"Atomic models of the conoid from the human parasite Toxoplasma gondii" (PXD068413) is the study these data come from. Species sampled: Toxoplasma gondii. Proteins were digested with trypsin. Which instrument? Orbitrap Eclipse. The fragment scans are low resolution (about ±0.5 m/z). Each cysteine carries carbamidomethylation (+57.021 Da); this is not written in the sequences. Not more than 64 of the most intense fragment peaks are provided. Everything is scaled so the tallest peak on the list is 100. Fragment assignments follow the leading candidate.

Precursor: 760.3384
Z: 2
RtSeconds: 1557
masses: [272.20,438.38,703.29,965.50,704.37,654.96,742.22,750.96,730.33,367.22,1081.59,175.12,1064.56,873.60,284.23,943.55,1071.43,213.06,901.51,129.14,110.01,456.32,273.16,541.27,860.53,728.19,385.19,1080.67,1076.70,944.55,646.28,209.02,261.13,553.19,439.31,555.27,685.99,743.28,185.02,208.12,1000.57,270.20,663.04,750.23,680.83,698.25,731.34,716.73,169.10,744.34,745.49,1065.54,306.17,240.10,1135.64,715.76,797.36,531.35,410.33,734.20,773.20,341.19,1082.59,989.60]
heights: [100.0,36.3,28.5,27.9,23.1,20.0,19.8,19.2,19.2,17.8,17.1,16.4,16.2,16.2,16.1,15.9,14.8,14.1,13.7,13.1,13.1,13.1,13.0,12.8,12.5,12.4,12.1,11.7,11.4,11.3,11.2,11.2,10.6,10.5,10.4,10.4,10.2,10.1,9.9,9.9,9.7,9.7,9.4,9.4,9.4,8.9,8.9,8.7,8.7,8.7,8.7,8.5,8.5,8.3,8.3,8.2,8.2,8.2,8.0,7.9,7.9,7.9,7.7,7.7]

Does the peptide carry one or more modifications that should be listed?
Yes - oxidation on M10.

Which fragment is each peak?
175.12 → y1 +R
272.20 → y2 +P
531.35 → y5 +GSD
965.50 → y9
1064.56 → y10 +V
1135.64 → y11 +A
213.06 → b2 +DP
284.23 → b3 +A
385.19 → b4 +T
456.32 → b5 +A
555.27 → b6 +V
989.60 → b10
367.22 → b4-H2O
438.38 → b5-H2O
439.31 → b5-H2O+i
1065.54 → y10+i

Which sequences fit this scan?
#1 DPATAVSAEM[Oxidation]GSDPR - 99%

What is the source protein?
Uncharacterized protein (TGME49_217680, S8EUV4), residues 929 to 943.

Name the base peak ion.
That's y2 at m/z 272.20, in other words the last 2 residues (PR), charge 1+.

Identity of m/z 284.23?
The peak at m/z 284.23 belongs to b3, i.e. the first 3 residues (DPA), charge 1+.